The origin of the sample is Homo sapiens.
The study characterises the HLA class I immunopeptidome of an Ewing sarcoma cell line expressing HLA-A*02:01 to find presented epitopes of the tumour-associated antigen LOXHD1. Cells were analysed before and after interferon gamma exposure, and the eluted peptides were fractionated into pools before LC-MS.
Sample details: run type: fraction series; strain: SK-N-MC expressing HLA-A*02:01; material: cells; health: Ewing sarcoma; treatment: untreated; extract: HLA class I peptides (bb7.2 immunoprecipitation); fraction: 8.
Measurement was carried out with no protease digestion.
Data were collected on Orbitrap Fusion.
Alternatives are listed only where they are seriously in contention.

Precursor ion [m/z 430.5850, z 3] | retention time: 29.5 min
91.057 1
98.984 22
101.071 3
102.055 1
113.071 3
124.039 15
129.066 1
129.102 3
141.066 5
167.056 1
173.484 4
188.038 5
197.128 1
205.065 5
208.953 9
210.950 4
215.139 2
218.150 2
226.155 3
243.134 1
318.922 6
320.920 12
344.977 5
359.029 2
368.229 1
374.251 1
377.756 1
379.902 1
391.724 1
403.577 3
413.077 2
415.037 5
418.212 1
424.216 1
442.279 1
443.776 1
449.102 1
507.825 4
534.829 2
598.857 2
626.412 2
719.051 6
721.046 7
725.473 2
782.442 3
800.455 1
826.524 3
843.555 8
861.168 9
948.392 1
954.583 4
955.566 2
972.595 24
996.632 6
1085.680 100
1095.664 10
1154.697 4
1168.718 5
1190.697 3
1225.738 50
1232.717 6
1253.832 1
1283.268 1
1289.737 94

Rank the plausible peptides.
GM(ox)LETVRIRKA
Estimated confidence: very high, 99%
Lower-ranked matches: none in contention

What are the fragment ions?
imm E (102.055); b2-CH4SO (141.066); b2 (205.065); y2 (218.150); y3 (374.251); y9-NH3++ (534.829); y5-NH3 (626.412); y6-NH3 (725.473); y7-NH3 (826.524); y7 (843.555); y8-H2O (954.583); y8-NH3 (955.566); y8 (972.595); y9 (1085.680); y10-CH4SO (1168.718); y10 (1232.717); precursor (1289.737)

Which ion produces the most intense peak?
Peak m/z 1085.680 -> y9: the last 9 residues (LETVRIRKA), charge 1+.